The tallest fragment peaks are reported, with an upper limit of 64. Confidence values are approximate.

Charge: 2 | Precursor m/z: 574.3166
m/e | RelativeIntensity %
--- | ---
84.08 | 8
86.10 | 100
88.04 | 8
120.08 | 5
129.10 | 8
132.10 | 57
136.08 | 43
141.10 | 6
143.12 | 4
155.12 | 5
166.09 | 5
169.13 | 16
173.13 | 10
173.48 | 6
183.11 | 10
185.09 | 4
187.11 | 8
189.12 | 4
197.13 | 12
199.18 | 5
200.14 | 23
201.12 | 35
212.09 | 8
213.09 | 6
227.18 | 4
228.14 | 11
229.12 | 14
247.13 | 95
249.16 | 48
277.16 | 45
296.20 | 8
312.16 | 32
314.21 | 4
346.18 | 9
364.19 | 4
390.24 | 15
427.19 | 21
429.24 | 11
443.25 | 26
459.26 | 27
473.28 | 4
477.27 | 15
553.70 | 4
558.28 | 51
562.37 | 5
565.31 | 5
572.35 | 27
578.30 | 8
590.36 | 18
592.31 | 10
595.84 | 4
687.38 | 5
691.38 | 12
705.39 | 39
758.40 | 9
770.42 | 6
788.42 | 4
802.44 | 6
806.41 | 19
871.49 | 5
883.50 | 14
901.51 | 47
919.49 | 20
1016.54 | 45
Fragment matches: [(132.10, "y1 +L"), (247.13, "y2 +D"), (443.25, "y4 +PV"), (558.28, "y5 +D"), (758.40, "y7 +SI"), (871.49, "y8 +I"), (277.16, "b2 +YL"), (390.24, "b3 +I"), (477.27, "b4 +S"), (590.36, "b5 +I"), (705.39, "b6 +D"), (802.44, "b7 +P"), (901.51, "b8 +V"), (1016.54, "b9 +D"), (229.12, "y2-H2O"), (459.26, "b4-H2O"), (572.35, "b5-H2O"), (687.38, "b6-H2O"), (883.50, "b8-H2O"), (249.16, "a2"), (562.37, "a5"), (565.31, "prec-H2O++"), (169.13, "int(PV-CO)"), (173.13, "int(IS-CO)"), (183.11, "int(IS-H2O)"), (185.09, "int(DP-CO)"), (197.13, "int(PV)"), (199.18, "int(LI-CO)"), (201.12, "int(IS)"), (213.09, "int(DP)"), (227.18, "int(LI)"), (296.20, "int(LIS-H2O)"), (312.16, "int(DPV)"), (314.21, "int(LIS)"), (427.19, "int(DPVD)"), (429.24, "int(ISID)"), (86.10, "imm. L/I"), (88.04, "imm. D"), (136.08, "imm. Y")]
Sequence: YLISIDPVDL
Confidence: 99%
Molecular formula: C54H86N10O17; Calculated monoisotopic mass: 1146.6172 Da; Intensity explained: 82%; Backbone bonds with an ion: 8 of 9; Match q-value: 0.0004; Source protein: Tubby-related protein 3 (TULP3, O75386); Location: 249-258

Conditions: Species: Homo sapiens. Sample conditions: run type: fraction series; strain: SK-N-MC expressing HLA-A*02:01; material: cells; health: Ewing sarcoma; treatment: interferon gamma; dose: 100 IU/mL; time: 24 h; extract: HLA class I peptides (bb7.2 immunoprecipitation); fraction: 7. Protease treatment was omitted before the peptides were measured. These are HCD spectra acquired on Orbitrap Fusion.